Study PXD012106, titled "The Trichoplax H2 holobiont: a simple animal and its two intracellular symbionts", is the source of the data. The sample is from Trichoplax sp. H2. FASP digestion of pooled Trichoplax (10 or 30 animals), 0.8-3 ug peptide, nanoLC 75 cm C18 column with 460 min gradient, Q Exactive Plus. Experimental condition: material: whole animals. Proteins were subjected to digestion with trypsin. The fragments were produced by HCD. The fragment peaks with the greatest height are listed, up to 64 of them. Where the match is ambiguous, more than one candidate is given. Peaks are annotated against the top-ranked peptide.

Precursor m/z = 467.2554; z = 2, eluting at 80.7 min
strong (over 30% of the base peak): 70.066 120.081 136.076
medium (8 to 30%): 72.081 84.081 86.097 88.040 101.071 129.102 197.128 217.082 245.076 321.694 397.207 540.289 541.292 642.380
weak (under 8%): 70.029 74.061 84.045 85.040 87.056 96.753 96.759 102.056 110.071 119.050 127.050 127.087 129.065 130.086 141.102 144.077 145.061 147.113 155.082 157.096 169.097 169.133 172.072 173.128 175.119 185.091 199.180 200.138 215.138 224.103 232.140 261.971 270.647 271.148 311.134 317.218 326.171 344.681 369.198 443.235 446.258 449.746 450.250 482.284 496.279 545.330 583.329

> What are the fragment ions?
* 70.066 = imm. P
* 72.081 = imm. V
* 84.045 = imm. E-H2O
* 84.081 = imm. K-NH3
* 101.071 = a2
* 102.056 = imm. E
* 129.065 = b2
* 129.102 = y1-H2O
* 130.086 = y1-NH3
* 136.076 = imm. Y
* 147.113 = y1
* 169.133 = int PV-CO
* 197.128 = int PV
* 317.218 = y3
* 321.694 = y6^2
* 326.171 = int PVE
* 397.207 = int PVEA
* 446.258 = y4
* 496.279 = int PVEAV
* 545.330 = y5
* 642.380 = y6

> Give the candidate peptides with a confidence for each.
1. GAYPVEAVK (99%)

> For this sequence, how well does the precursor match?
The calculated m/z is 467.2556, so the error is -0.5 ppm.

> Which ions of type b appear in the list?
b2.

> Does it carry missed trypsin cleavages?
None present.